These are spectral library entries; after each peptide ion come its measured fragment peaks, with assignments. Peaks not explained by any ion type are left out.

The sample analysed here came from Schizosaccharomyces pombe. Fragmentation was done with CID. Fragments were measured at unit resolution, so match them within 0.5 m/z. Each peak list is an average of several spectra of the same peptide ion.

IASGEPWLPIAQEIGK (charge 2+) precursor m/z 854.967
m=1251.60 i=100 y11
m=836.40 i=25 b8-H2O
m=1252.60 i=24 y11 isotope
m=837.30 i=15 b8-H2O isotope
m=968.60 i=12 y9
m=626.40 i=11 y11^2+
m=458.20 i=8 b5
m=645.40 i=7 y6
m=440.30 i=5 b5-H2O
m=1505.70 i=5 b14
m=763.00 i=5 y14^2+
m=1154.60 i=4 y10
m=723.40 i=3 b7-H2O
m=446.20 i=3 y4
m=574.40 i=3 y5
m=1263.80 i=3 b12
m=300.10 i=3 y3-NH3
m=430.20 i=3 a5
m=719.50 i=3 y13^2+
Assignment confidence: very strong

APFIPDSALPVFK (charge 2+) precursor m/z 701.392
m=973.50 i=100 y9
m=974.50 i=31 y9 isotope
m=401.30 i=15 a4
m=429.30 i=14 b4
m=490.30 i=7 y4
m=487.40 i=7 y9^2+
m=316.20 i=7 b3
m=665.90 i=6 y12^2+
m=761.40 i=5 y7
m=674.50 i=5 y6
m=912.60 i=4 b9
m=1086.60 i=4 y10
m=1233.60 i=3 y11
m=799.50 i=2 b8
m=876.50 i=2 y8
m=781.40 i=2 b8-H2O
m=1087.60 i=2 y10 isotope
m=430.30 i=2 b4 isotope
m=762.50 i=2 y7 isotope
m=1234.60 i=2 y11 isotope
m=913.50 i=1 b9 isotope
m=491.30 i=1 y4 isotope
Assignment confidence: very strong

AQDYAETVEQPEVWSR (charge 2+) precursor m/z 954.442
m=773.40 i=100 y6
m=1030.40 i=66 y8
m=1135.30 i=40 b10
m=901.40 i=32 y7
m=860.30 i=21 b8-H2O
m=774.40 i=21 y6 isotope
m=878.40 i=21 b8
m=1031.50 i=19 y8 isotope
m=1460.60 i=18 b13
m=1230.50 i=17 y10
m=448.30 i=17 y3
m=1117.40 i=16 b10-H2O
m=1129.50 i=13 y9
m=1136.30 i=12 b10 isotope
m=1007.50 i=11 b9
m=989.40 i=11 b9-H2O
m=1359.50 i=10 y11
m=902.50 i=9 y7 isotope
m=1461.60 i=8 b13 isotope
m=1231.60 i=7 y10 isotope
m=1430.60 i=6 y12
m=661.20 i=6 b6-NH3
m=879.40 i=6 b8 isotope
m=678.10 i=6 b6
m=1442.50 i=6 b13-H2O
m=547.30 i=5 y4
m=1130.50 i=5 y9 isotope
m=779.30 i=4 b7
m=761.30 i=4 b7-H2O
m=1012.40 i=4 y8-H2O
m=990.50 i=4 b9-H2O isotope
m=884.50 i=3 y7-NH3
m=660.10 i=3 b6-H2O
m=449.30 i=3 y3 isotope
m=1431.70 i=3 y12 isotope
m=883.50 i=3 y7-H2O
m=780.40 i=2 b7 isotope
m=676.20 i=2 y5
m=1341.50 i=2 y11-H2O
m=1593.70 i=2 y13
Assignment confidence: very strong

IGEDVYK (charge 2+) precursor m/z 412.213
m=710.20 i=100 y6
m=653.30 i=40 y5
m=403.30 i=38 prec-H2O^2+
m=524.30 i=8 y4
m=171.20 i=8 b2
m=654.40 i=7 y5 isotope
m=310.30 i=5 y2
m=147.20 i=3 y1
m=677.20 i=3 b6
Assignment confidence: strong

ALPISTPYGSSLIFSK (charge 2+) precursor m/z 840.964
m=749.10 i=100 y14^2+
m=1098.50 i=33 y10
m=1286.60 i=11 y12
m=1199.60 i=8 y11
m=565.40 i=7 b6-H2O
m=1099.50 i=7 y10 isotope
m=583.40 i=5 b6
m=1300.70 i=4 b13
m=739.80 i=4 y14-H2O^2+
m=381.20 i=3 y3
m=805.40 i=3 y15^2+
m=1287.60 i=3 y12 isotope
m=1447.80 i=2 b14
m=1200.70 i=2 y11 isotope
m=1301.60 i=1 b13 isotope
m=566.30 i=1 b6-H2O isotope
Assignment confidence: very strong